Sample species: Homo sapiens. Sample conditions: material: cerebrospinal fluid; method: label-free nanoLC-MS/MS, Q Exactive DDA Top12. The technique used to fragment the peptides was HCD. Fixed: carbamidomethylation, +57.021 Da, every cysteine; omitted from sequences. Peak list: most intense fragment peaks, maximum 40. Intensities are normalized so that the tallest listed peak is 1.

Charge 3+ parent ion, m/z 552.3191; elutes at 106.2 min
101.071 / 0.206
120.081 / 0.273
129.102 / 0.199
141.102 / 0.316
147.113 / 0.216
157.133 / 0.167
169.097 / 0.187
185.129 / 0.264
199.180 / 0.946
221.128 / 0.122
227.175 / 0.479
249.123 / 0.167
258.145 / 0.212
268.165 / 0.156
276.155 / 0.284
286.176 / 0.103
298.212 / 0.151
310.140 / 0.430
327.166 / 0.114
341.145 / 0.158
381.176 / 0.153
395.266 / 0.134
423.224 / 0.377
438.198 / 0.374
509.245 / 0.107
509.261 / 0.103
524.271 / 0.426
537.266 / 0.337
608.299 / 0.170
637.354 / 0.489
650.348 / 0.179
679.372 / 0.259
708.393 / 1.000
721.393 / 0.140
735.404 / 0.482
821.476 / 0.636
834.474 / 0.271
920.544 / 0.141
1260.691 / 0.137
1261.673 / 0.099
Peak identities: 147.113 -> y1 +K, 276.155 -> y2 +E, 423.224 -> y3 +F, 524.271 -> y4 +T, 637.354 -> y5 +L, 708.393 -> y6 +A, 821.476 -> y7 +I, 920.544 -> y8 +V, 1260.691 -> y11 +PDQ, 679.372 -> y12 2+ +P, 227.175 -> b2 +II, 298.212 -> b3 +A, 395.266 -> b4 +P, 735.404 -> b7 +PDQ, 834.474 -> b8 +V, 129.102 -> y1-H2O, 258.145 -> y2-H2O, 199.180 -> a2, 141.102 -> internal AP-CO, 157.133 -> internal IA-CO, 169.097 -> internal AP, 185.129 -> internal IA, 221.128 -> internal TF-CO, 249.123 -> internal TF, 268.165 -> internal ALT-H2O, 286.176 -> internal ALT, 310.140 -> internal PPD, 341.145 -> internal PDQ, 381.176 -> internal APPD, 438.198 -> internal PPDQ, 537.266 -> internal PPDQV, 650.348 -> internal PPDQVI, 101.071 -> imm Q, 120.081 -> imm F
Likeliest peptide: IIAPPDQVIALTFEK [very high]
Monoisotopic mass: 1653.9342 Da | Protein match: Procollagen C-endopeptidase enhancer 1 (PCOLCE, Q15113) | Protein positions: 190-204 | Order not shown by the fragments: P5-Q7